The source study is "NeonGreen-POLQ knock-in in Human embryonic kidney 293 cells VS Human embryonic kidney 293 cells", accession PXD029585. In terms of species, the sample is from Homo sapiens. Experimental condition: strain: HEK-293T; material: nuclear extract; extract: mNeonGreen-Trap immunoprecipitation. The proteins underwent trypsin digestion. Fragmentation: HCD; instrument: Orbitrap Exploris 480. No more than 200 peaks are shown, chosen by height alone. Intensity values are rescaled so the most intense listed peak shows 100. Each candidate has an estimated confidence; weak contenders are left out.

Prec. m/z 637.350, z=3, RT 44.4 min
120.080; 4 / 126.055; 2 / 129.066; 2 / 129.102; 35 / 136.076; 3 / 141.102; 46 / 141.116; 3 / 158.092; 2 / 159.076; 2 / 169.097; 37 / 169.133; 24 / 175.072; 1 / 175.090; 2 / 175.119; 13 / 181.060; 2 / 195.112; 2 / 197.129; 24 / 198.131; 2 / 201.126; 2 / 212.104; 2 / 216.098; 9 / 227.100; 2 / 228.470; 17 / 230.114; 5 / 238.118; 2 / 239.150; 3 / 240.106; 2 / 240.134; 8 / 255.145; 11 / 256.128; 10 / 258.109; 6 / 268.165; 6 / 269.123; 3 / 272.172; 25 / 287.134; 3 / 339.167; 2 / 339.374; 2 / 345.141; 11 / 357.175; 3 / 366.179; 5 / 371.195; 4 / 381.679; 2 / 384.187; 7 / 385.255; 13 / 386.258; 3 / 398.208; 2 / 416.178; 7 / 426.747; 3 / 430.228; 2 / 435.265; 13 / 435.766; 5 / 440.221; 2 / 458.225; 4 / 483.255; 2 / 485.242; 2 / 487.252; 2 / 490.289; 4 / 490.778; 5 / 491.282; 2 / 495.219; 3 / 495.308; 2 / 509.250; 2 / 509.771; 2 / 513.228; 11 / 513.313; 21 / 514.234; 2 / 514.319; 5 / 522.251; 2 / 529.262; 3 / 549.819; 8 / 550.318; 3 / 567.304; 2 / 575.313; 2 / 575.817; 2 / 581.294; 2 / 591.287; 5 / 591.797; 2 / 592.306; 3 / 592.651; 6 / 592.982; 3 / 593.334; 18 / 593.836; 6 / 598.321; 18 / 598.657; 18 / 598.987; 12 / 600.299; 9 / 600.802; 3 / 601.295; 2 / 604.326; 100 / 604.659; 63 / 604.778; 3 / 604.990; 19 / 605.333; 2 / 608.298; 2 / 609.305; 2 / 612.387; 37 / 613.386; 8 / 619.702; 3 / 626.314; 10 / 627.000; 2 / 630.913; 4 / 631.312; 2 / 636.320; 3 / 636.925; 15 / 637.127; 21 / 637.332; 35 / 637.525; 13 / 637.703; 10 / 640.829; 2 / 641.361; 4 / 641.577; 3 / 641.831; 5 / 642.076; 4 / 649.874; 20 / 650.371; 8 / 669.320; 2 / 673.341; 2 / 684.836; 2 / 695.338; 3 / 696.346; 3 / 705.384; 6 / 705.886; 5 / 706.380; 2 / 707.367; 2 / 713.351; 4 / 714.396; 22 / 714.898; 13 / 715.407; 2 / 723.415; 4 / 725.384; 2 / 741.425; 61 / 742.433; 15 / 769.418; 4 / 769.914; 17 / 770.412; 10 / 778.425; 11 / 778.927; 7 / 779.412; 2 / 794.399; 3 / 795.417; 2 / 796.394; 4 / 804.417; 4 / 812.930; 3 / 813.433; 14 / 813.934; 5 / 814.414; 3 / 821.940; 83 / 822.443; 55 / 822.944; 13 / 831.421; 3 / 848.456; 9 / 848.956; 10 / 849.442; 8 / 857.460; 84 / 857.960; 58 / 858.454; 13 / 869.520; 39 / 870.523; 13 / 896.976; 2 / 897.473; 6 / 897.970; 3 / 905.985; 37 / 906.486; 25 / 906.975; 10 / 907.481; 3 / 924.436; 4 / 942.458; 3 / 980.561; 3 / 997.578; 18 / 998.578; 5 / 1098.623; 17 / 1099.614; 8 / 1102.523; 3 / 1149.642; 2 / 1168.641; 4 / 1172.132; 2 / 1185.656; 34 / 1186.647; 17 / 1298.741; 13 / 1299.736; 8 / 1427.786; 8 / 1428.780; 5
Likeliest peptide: VPASQELSTQKEVQLPR, 99%
Modifications: none | Formula: C82H140N24O28 | Monoisotopic mass: 1909.0269 Da | Intensity explained: 77% | Bond coverage: 16 of 16 | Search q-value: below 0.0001 | Protein: Lysine-specific demethylase 4D (KDM4D, Q6B0I6) | Position in protein: 352-368 | Organism: Homo sapiens | Stretches of unproven order: none
Peak assignments: 141.102 int PA-CO, 158.092 y1-NH3, 159.076 int AS, 169.097 int PA, 169.133 a2, 175.119 y1, 197.129 b2, 198.131 b2 13C, 212.104 int TQ-H2O, 216.098 int SQ, 230.114 int TQ, 238.118 int PAS-H2O, 255.145 y2-NH3, 256.128 int PAS, 258.109 int QE, 268.165 b3, 269.123 int ASQ-H2O, 272.172 y2, 287.134 int ASQ, 339.167 int EVQ-H2O, 345.141 int SQE, 357.175 int EVQ, 371.195 int QEL, 384.187 int PASQ, 385.255 y3, 386.258 y3 13C, 416.178 int ASQE, 426.747 y7-NH3(2+), 430.228 int LSTQ, 435.265 y7(2+), 435.766 y7(2+) 13C, 458.225 int SQEL, 483.255 b5, 487.252 int TQKE, 490.289 y8-H2O(2+), 490.778 y8-NH3(2+), 491.282 y8-NH3(2+) 13C, 495.308 y4-H2O, 513.228 int PASQE, 513.313 y4, 514.234 int PASQE 13C, 514.319 y4 13C, 549.819 y9(2+), 550.318 y9(2+) 13C, 593.334 y10(2+), 593.836 y10(2+) 13C, 604.326 y16(3+), 604.659 y16(3+) 13C, 604.990 y16(3+) 13C2, 612.387 y5, 613.386 y5 13C, 626.314 int PASQEL, 640.829 b12-H2O(2+), 641.361 y11-NH3(2+), 649.874 y11(2+), 650.371 y11(2+) 13C, 705.384 y12-H2O(2+), 705.886 y12-H2O(2+) 13C, 707.367 b7-H2O, 714.396 y12(2+), 714.898 y12(2+) 13C, 723.415 y6-H2O, 725.384 b7, 741.425 y6, 742.433 y6 13C, 769.418 y13-H2O(2+), 769.914 y13-NH3(2+), 770.412 y13-NH3(2+) 13C, 778.425 y13(2+), 778.927 y13(2+) 13C, 794.399 b8-H2O, 812.930 y14-H2O(2+), 813.433 y14-NH3(2+), 813.934 y14-NH3(2+) 13C, 821.940 y14(2+), 822.443 y14(2+) 13C, 822.944 y14(2+) 13C2, 848.456 y15-H2O(2+), 848.956 y15-H2O(2+) 13C, 857.460 y15(2+), 857.960 y15(2+) 13C, 858.454 y15(2+) 13C2, 869.520 y7, 870.523 y7 13C, 896.976 y16-H2O(2+), 897.473 y16-NH3(2+), 897.970 y16-NH3(2+) 13C, 905.985 y16(2+), 906.486 y16(2+) 13C, 980.561 y8-NH3, 997.578 y8, 998.578 y8 13C, 1098.623 y9, 1168.641 y10-NH3, 1185.656 y10, 1298.741 y11, 1299.736 y11 13C, 1427.786 y12, 1428.780 y12 13C